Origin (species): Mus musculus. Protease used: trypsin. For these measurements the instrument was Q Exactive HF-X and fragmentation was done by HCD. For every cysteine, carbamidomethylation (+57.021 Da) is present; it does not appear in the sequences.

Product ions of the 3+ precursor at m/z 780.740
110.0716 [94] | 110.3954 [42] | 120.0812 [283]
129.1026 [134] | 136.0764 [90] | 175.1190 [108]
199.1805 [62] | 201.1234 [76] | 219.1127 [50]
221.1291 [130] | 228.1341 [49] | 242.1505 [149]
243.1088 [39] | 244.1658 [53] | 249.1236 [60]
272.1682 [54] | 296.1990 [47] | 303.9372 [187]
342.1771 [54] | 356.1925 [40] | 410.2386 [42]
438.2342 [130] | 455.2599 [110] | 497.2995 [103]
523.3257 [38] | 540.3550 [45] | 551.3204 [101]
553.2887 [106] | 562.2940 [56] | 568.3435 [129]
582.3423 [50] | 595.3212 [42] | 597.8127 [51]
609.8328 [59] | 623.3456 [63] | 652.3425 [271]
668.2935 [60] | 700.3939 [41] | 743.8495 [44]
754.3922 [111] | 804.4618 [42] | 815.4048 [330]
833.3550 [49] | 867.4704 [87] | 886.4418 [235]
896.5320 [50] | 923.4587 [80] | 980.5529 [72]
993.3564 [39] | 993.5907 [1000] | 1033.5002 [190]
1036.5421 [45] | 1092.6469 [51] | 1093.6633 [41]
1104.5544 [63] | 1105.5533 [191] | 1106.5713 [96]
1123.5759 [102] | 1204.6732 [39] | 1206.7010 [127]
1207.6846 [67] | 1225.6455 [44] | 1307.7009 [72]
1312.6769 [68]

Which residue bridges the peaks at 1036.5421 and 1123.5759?
Subtraction gives 87.0338, which matches the residue mass of serine (S) (87.0320).

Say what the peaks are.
{"175.1190": "y1", "595.3212": "y5", "652.3425": "y6", "815.4048": "y7", "886.4418": "y8", "1033.5002": "y9", "1104.5544": "y10", "582.3423": "b5", "923.4587": "b8", "1036.5421": "b9", "1123.5759": "b10", "562.2940": "b10 2+", "1307.7009": "b12", "1105.5533": "b10-H2O", "553.2887": "b10-H2O 2+", "609.8328": "b11-H2O 2+", "754.3922": "b14-H2O 2+", "199.1805": "a2", "110.0716": "imm. H", "120.0812": "imm. F", "136.0764": "imm. Y"}

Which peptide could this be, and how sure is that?
ILAHFPEDLSLAFAYGSAVYR, firm, 99%
Probably mixed in: GALINVPPPFLGLPR, 2+, precursor 780.96. Ions: b3 242.1505, b6 568.3435, y8 896.5320, y9 993.5907, y11 1206.7010